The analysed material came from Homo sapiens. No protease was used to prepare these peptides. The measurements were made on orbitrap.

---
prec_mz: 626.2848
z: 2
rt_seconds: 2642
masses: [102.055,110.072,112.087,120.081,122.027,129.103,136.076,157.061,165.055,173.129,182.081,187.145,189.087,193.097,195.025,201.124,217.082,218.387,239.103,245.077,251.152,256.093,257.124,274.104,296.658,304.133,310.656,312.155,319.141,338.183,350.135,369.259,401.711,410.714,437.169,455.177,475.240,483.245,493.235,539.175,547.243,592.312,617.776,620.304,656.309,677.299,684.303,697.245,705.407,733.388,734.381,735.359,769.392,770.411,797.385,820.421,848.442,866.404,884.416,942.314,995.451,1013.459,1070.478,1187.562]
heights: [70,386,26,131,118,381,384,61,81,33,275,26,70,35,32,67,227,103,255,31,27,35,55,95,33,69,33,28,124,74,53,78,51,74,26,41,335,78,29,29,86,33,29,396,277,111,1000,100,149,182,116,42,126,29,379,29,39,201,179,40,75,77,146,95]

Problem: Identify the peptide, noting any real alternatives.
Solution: RM[+15.9949]WGHLSEGY [firm, 98%]

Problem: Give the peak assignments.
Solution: 684.30 = b5, 620.30 = b5-CH4SO, 110.07 = immonium H, 136.08 = immonium Y, 797.39 = b6, 656.31 = a5, 182.08 = y1, 239.10 = y2, 217.08 = internal SE, 866.40 = b7-H2O, 733.39 = b6-CH4SO, 884.42 = b7, 1070.48 = b9, 769.39 = a6, 274.10 = internal SEG, 547.24 = b4, 483.25 = b4-CH4SO, 1013.46 = b8, 995.45 = b8-H2O, 338.18 = internal HLS, 102.06 = immonium E, 189.09 = internal SE-CO, 201.12 = internal LS, 350.14 = y3-H2O, 455.18 = y4, 256.09 = internal SEG-H2O, 173.13 = internal LS-CO, 820.42 = b7-CH4SO, 251.15 = internal HL, 112.09 = immonium R-NH3, 437.17 = y4-H2O

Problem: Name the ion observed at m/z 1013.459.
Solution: m/z: 1013.459 | Ion: b8 | Description: the first 8 residues (RMWGHLSE), charge 1+

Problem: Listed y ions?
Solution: y1, y2 and y4.

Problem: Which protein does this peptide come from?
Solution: Huntingtin-interacting protein 1 (HIP1, O00291), residues 126 to 135.